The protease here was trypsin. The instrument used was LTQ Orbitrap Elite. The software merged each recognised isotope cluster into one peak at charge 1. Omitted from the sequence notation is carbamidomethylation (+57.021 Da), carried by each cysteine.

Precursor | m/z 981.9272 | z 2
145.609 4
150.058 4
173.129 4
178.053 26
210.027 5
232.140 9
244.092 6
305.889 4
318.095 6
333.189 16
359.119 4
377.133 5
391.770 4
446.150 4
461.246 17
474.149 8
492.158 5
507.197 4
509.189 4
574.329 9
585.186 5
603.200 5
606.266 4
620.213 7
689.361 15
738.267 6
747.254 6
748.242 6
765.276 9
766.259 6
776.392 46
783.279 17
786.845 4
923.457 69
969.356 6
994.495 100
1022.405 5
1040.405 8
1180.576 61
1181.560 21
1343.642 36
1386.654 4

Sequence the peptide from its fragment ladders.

From precursor m/z 981.9272 and charge 2+, the neutral mass comes to 1961.840 Da.

The y-ion series, read from the C-terminus, with a start of 19.018 (water plus a proton):
y2 232.140: +213.122 = a gap (could be G + R, or N + V, in either order)
y3 333.189: +101.049 = T
y4 461.246: +128.057 = Q
y5 574.329: +113.083 = L/I
y6 689.361: +115.032 = D
y7 776.392: +87.031 = S
y8 923.457: +147.065 = F
y9 994.495: +71.038 = A
y10 1180.576: +186.081 = W
y11 1343.642: +163.066 = Y
MH+ - last y ion: 619.21 = a gap (residues unknown)

b ladder from the N-terminus, baseline proton = 1.007:
b(n) 377.133: +376.126 = a gap (residues unknown)
b(n) 492.158: +115.025 = D
b(n) 620.213: +128.055 = Q
b(n) 783.279: +163.066 = Y
b(n) 969.356: +186.077 = W
b(n) 1040.405: +71.049 = A

Together the steps give [376.126 Da]DQYWAFSDLQT[213.122 Da], with each open stretch written as its mass. L stands for leucine or isoleucine, which have the same mass.

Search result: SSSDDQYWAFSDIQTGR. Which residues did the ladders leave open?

376.126 Da is SSSD, whose residues add up to 376.123.
213.122 Da is GR, whose residues add up to 213.123.
Calculated mass 1961.839 Da; observed 1961.840 Da.

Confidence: very strong
Peak labels:
y2: 232.14
b3-H2O: 244.09
internal SDD: 318.10
y3: 333.19
b4-H2O: 359.12
b4: 377.13
internal SDDQ: 446.15
y4: 461.25
b5-H2O: 474.15
b5: 492.16
y5: 574.33
b6: 620.21
y6: 689.36
b7-H2O: 765.28
b7-NH3: 766.26
y7: 776.39
b7: 783.28
y8: 923.46
b8: 969.36
y9: 994.50
b9: 1040.41
y10: 1180.58
y11: 1343.64